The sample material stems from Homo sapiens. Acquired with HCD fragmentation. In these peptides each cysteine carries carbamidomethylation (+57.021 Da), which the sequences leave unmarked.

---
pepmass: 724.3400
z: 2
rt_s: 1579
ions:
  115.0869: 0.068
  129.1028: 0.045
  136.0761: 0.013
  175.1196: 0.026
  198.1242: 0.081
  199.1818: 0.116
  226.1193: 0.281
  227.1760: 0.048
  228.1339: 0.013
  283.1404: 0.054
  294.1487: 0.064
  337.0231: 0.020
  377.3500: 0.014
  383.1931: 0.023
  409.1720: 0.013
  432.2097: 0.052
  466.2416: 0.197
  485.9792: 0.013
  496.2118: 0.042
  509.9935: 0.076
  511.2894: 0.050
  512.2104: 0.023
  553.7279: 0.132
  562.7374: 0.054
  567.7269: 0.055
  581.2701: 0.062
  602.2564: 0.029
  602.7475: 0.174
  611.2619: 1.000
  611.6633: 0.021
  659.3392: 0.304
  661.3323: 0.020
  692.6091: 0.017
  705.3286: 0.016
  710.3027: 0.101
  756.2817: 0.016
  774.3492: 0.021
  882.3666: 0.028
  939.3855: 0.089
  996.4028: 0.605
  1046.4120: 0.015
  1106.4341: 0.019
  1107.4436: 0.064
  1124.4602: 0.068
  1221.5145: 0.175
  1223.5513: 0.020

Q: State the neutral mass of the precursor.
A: That works out to 1446.665 Da: (m/z − 1.00728) × 2.

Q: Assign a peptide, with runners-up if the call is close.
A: IIPQGGGDEDGYAR
ID confidence: 90%

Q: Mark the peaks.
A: 136.0761 is immonium Y, 175.1196 is y1, 198.1242 is internal PQ-CO, 199.1818 is a2, 226.1193 is internal PQ, 227.1760 is b2, 283.1404 is internal PQG, 466.2416 is y4, 512.2104 is internal PQGGGD, 553.7279 is y11-H2O++, 562.7374 is y11++, 581.2701 is y5, 602.2564 is y12-H2O++, 602.7475 is y12-NH3++, 611.2619 is y12++, 882.3666 is y8, 939.3855 is y9, 996.4028 is y10, 1107.4436 is y11-NH3, 1124.4602 is y11, 1221.5145 is y12

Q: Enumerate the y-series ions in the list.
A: y1, y4, y5, y8, y9, y10, y11 and y12.

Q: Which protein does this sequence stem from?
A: N-acetylgalactosaminyltransferase 7 (GALNT7, Q86SF2), residues 340 to 353.

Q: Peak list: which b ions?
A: b2.

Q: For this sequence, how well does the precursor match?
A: Expected m/z 724.3442; deviation -5.8 ppm.